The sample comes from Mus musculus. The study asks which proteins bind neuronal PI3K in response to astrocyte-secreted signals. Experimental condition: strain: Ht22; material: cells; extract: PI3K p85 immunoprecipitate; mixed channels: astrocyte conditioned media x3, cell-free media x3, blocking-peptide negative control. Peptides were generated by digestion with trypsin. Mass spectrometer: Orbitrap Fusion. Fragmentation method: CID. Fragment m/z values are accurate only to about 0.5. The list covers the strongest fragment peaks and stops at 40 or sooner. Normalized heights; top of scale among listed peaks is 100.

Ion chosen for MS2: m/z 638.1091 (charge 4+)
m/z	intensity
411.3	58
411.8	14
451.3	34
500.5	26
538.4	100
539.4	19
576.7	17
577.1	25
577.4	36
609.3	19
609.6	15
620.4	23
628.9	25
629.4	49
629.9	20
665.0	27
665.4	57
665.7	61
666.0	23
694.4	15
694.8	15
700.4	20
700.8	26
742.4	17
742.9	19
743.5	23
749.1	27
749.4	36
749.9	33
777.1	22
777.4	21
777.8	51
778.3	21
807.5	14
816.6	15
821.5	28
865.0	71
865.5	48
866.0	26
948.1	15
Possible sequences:
  (itraq8)-N(deam)GFIQ(deam)SLK(itraq8)DDPSVSK(itraq8)	0.55
  (itraq8)-N(deam)GFIQSLK(itraq8)DDPSVSK(itraq8) via the M+1 peak	0.15
  something unlisted	0.30
Observed mass: 2548.407 Da
Ions assigned (best match):
y1: 451.3
y2: 538.4
y5: 821.5
y5++: 411.3
y8++: 742.4
b8++: 749.9
b9++: 807.5
b10++: 865.0
y3-NH3: 620.4
b12-H2O++: 948.1
y2 isotope: 539.4